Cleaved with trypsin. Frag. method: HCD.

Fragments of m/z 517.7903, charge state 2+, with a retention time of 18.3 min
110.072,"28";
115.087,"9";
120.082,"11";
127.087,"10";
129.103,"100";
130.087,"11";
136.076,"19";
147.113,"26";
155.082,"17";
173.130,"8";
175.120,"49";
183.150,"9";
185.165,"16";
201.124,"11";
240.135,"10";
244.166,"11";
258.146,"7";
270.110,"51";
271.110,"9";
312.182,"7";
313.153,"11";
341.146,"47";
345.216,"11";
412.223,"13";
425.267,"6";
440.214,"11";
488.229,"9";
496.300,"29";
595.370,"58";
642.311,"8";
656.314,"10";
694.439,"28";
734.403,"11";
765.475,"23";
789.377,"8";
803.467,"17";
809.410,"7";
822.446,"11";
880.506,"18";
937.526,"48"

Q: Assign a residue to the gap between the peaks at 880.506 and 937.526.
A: Gap of 57.020 observed, consistent with residue mass 57.021 for glycine (G).

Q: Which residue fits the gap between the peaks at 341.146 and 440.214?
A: The separation is 99.068, consistent with valine (V) at residue mass 99.068.

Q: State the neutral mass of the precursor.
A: Multiplying (m/z − 1.00728) by 2 gives a neutral mass of 1033.566 Da.

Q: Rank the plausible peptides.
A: PGDAVVALHR (prob. 0.99)

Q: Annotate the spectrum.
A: 595.370 = y5; 270.110 = b3; 175.120 = y1; 937.526 = y9; 341.146 = b4; 496.300 = y4; 110.072 = immonium H; 694.439 = y6; 765.475 = y7; 880.506 = y8; 155.082 = b2; 412.223 = a5; 440.214 = b5; 313.153 = a4; 127.087 = a2; 312.182 = y2; 425.267 = y3

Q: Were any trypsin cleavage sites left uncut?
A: Missed sites: 0.